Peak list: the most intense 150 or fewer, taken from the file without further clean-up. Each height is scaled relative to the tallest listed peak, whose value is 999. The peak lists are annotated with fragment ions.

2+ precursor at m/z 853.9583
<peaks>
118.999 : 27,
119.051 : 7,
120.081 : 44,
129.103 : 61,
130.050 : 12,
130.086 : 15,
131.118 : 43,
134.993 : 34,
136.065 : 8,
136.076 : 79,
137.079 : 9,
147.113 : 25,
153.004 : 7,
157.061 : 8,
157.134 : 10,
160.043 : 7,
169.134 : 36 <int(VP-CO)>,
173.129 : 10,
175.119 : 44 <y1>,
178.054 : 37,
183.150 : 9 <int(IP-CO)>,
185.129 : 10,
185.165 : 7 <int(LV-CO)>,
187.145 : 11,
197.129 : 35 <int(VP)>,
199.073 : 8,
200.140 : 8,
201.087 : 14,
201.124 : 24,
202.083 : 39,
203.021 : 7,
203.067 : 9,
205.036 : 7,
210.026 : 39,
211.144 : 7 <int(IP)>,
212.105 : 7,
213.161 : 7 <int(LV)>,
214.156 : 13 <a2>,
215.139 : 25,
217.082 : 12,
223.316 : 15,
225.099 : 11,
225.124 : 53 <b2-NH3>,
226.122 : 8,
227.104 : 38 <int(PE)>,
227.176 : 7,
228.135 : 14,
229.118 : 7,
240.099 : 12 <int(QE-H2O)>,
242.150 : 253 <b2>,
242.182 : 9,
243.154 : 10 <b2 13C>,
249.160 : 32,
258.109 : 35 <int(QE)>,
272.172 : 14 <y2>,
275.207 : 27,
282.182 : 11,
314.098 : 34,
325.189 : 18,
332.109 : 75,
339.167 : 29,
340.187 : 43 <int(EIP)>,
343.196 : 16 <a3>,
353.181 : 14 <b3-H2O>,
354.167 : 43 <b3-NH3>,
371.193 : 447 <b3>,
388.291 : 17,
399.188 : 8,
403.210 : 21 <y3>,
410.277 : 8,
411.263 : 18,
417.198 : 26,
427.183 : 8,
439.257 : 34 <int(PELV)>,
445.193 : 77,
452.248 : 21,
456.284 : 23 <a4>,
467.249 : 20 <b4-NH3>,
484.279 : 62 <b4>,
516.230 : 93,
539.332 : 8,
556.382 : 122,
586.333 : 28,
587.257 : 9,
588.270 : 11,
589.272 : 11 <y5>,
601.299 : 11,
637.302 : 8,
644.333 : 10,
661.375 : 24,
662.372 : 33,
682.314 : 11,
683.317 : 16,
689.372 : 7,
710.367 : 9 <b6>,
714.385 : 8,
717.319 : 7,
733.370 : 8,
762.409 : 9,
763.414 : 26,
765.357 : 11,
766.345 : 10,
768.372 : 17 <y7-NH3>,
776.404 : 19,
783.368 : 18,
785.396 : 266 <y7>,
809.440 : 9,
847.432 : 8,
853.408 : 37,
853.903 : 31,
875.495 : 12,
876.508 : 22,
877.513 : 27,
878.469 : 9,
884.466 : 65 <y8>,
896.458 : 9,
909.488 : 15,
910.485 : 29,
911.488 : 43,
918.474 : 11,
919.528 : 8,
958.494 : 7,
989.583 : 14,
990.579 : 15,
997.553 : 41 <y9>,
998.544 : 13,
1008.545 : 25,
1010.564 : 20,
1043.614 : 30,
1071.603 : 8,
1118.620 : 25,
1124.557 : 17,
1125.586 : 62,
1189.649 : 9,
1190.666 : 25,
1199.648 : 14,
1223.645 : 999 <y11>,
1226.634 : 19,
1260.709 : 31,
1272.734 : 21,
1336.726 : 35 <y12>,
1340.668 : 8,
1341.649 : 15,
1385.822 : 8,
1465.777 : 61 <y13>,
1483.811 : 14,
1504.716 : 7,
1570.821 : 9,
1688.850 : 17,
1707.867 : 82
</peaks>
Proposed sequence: LQEIPELVPVGEMPR [0.99]
Modified residues: none
Calculated monoisotopic mass: 1705.9073 Da
Bond coverage: 10 of 14
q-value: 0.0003
From protein: Minichromosome maintenance protein 5 (MCM5, P29496)
Position in protein: 258-272
Protein's organism: Saccharomyces cerevisiae
Neutral mass: 1705.902 Da
Order not shown by the fragments: L1-Q2, P5-E6, P9-V10, G11-E12

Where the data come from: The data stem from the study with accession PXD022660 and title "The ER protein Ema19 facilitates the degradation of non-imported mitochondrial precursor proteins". Species listed for the study: Chlamydomonas reinhardtii and Saccharomyces cerevisiae. The peptides result from digestion with trypsin. The instrument used was Q Exactive HF. Note that fragments of known charge are reported as if singly charged.